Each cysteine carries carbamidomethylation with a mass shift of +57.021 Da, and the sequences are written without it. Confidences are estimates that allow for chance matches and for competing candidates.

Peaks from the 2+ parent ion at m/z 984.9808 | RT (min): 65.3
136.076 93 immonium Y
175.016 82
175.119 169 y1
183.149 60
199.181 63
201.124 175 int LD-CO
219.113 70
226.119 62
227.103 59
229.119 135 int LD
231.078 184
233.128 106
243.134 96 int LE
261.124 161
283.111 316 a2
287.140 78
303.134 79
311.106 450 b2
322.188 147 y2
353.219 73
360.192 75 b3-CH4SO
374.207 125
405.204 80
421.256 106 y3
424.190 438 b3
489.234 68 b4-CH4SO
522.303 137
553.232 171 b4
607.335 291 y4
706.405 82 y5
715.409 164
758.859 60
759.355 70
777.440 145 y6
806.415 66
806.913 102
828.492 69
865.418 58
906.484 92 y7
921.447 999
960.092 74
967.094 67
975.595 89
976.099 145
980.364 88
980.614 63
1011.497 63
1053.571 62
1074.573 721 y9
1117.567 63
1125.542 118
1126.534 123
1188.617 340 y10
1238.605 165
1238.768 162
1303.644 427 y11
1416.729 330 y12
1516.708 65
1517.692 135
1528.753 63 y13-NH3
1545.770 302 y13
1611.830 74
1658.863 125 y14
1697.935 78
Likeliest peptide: M(ox)YLELDNPAEAVWVFR
Estimated probability: 0.99
Mods: oxidation on M1
Chemical formula: C91H133N21O26S
Calculated mass: 1967.9451 Da
Matched intensity: 54%
Backbone bonds with an ion: 13 of 15
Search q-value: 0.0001
From protein: Slr2048 protein (slr2048, P73091)
Residues: 324-339
Taxon: Synechocystis sp.
Measured neutral mass: 1967.947 Da
Order not fixed by the main ion series: M1-Y2, P8-A9

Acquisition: Species of origin: Synechocystis sp. PCC 6803 substr. GT-I. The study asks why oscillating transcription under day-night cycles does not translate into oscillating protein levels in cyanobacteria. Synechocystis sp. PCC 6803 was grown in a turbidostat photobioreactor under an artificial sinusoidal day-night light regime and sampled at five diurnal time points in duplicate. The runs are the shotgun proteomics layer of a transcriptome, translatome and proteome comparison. The sample: strain: PCC 6803 substrain GT-I; material: cells; medium: BG-11; setting: turbidostat photobioreactor, artificial day-night light regime, 7% CO2. Enzyme: trypsin. Instrument and fragmentation method: Q Exactive HF, HCD.